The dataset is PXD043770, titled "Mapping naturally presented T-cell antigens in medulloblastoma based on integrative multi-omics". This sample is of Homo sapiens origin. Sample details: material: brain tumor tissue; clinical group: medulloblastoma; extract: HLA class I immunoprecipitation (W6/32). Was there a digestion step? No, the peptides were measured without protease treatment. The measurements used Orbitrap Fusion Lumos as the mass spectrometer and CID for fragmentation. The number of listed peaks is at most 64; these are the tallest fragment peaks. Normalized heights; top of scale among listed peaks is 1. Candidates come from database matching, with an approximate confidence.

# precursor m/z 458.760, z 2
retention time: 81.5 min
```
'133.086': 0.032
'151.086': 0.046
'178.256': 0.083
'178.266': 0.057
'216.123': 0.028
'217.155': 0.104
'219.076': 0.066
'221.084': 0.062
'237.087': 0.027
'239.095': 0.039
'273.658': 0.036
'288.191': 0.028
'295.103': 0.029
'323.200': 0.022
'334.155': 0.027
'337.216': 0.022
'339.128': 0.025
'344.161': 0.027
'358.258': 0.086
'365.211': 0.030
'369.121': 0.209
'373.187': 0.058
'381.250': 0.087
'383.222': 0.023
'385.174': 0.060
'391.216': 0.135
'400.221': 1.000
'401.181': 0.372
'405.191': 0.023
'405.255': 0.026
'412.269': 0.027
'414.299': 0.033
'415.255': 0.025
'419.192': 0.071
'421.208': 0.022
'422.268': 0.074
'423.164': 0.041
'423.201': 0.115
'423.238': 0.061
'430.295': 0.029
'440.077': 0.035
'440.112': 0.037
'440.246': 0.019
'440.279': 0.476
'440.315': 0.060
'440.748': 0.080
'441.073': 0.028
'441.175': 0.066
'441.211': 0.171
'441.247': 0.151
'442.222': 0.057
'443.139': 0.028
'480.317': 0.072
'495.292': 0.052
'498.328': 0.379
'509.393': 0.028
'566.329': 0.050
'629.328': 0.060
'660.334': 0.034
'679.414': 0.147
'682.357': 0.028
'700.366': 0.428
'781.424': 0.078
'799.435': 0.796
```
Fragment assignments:
  217.155 y2 +VV
  288.191 y3 +A
  498.328 y5 +PI
  419.192 b4
  629.328 b6 +PI
  700.366 b7 +A
  799.435 b8 +V
  401.181 b4-H2O
  682.357 b7-H2O
  781.424 b8-H2O
  381.250 PIAV internal
Best hit: EAAFPIAVV 0.99
Elemental formula: C44H69N9O12
Cleavages seen: 4 of 8
Protein match: mRNA export factor GLE1 (GLE1, Q53GS7)
Protein positions: 497-505
Protein's organism: Homo sapiens